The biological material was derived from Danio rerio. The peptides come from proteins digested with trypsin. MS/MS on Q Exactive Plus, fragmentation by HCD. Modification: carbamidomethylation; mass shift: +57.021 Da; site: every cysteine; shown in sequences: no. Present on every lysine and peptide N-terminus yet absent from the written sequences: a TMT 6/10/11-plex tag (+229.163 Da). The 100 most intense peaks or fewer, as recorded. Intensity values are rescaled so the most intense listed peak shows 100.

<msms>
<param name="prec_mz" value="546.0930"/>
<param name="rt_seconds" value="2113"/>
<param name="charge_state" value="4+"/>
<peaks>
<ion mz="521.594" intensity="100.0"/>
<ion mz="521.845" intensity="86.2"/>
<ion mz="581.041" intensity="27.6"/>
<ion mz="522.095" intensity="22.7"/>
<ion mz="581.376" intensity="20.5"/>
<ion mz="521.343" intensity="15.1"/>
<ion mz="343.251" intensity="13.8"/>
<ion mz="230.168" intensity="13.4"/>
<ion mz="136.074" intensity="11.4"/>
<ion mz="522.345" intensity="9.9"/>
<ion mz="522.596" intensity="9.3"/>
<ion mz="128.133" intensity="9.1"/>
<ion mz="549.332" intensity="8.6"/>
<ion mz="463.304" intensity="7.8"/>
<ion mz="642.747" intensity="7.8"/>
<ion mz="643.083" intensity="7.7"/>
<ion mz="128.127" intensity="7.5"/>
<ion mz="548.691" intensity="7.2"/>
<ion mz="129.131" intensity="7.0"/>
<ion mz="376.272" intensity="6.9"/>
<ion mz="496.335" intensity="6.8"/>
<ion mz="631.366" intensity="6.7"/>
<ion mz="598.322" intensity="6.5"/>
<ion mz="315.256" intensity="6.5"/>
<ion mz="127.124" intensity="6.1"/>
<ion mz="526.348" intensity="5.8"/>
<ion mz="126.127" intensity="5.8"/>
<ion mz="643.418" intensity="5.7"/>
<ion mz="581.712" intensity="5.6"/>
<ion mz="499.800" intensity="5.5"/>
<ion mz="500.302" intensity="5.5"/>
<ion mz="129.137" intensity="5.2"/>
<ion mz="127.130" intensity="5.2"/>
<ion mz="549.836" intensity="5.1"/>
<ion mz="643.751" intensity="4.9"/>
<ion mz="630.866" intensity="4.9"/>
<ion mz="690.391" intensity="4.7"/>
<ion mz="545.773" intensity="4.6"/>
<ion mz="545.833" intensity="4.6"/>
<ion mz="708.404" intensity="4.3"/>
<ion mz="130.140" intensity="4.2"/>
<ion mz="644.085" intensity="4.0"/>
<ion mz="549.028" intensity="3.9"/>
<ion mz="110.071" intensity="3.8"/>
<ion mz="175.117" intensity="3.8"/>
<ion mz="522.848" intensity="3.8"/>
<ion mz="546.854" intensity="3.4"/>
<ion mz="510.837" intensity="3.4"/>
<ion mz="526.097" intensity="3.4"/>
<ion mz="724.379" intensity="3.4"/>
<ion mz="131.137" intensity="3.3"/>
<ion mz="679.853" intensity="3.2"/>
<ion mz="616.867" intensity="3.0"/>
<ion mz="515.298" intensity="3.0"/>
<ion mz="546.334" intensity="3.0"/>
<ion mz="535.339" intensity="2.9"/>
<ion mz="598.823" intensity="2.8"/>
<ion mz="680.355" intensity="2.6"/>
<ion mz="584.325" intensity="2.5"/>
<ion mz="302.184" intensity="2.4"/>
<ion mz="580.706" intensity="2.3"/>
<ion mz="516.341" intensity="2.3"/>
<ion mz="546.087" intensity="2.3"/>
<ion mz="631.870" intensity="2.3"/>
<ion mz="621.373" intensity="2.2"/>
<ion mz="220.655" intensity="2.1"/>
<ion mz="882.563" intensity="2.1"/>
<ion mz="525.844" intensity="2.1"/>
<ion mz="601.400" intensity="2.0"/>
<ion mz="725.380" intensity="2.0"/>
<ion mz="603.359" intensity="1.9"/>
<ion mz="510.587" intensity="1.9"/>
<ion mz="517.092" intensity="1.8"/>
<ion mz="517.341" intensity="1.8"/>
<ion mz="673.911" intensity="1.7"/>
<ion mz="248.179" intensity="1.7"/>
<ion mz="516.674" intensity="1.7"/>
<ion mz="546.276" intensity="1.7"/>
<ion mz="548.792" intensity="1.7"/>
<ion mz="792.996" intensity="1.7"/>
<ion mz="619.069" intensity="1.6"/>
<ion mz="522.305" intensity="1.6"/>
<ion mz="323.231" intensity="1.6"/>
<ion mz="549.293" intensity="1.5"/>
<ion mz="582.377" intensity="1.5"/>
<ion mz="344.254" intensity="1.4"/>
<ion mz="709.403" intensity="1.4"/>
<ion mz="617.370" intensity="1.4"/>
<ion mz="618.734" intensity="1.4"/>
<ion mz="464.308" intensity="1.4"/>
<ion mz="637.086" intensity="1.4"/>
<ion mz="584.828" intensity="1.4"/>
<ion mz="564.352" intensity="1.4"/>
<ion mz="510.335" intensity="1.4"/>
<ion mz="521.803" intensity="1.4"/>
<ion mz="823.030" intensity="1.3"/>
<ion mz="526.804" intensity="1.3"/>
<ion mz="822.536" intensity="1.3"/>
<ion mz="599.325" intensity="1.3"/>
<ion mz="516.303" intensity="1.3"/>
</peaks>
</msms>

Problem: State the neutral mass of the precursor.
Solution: The expression (m/z − 1.00728) × 4 evaluates to 2180.343 Da.

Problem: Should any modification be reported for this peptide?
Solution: Yes, it has phosphorylation on T10.

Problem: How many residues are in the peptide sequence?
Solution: 13 residues long.

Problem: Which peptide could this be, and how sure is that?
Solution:
1. LPPPKPLPGT(+79.97)LKR [near certain, 99%]

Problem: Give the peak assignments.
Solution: 175.117 = y1 | 323.231 = y3²⁺ | 343.251 = b1 | 496.335 = b5²⁺ | 601.400 = b7²⁺ | 882.563 = y6-H3PO4 | 822.536 = y11-H3PO4²⁺ | 315.256 = a1 | 521.594 = prec-H3PO4⁴⁺ | 546.087 = prec⁴⁺ | 230.168 = cleaved tag | 126.127 = tag reporter | 127.124 = tag reporter | 127.130 = tag reporter | 128.127 = tag reporter | 128.133 = tag reporter | 129.131 = tag reporter | 129.137 = tag reporter | 130.140 = tag reporter | 131.137 = tag reporter | 344.254 = b1 M+1 | 521.845 = prec-H3PO4⁴⁺ M+1 | 522.095 = prec-H3PO4⁴⁺ M+2 | 522.345 = prec-H3PO4⁴⁺ M+3 | 546.334 = prec⁴⁺ M+1 | 823.030 = y11-H3PO4²⁺ M+1

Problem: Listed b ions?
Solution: b1, b5 and b7.

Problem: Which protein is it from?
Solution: Disintegrin and metalloproteinase domain-containing protein 10 (adam10a, A0A1D5NT24), residues 722 to 734 (other genes whose proteins hold it: 1).

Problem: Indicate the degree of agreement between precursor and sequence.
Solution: +0.5 ppm, based on a calculated m/z of 546.0927.